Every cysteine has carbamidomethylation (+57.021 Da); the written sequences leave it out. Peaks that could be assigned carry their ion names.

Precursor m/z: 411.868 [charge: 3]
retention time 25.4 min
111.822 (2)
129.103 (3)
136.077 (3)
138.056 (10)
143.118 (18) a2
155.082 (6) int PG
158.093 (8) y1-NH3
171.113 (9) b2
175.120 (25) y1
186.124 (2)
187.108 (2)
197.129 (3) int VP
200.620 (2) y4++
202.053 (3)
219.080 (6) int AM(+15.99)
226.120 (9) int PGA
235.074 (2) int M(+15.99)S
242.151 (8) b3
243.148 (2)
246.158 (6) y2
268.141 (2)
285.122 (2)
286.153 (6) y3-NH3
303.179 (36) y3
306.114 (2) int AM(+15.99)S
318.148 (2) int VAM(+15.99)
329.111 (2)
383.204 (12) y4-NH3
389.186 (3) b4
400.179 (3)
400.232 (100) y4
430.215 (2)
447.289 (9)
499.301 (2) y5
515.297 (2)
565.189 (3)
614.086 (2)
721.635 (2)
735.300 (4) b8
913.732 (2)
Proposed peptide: AVAM(+15.99)SSGDVPGAR
Assignment confidence: 0.99
Runners-up: n/a
PTMs: oxidation on M4
Formula: C49H84N16O19S
Intensity explained: 82%
Bond coverage: 8 of 12
Order taken from the database: A1-V2, S5-D8

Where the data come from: Species of origin: Homo sapiens. The peptides result from digestion with trypsin. Peptides were fragmented with HCD.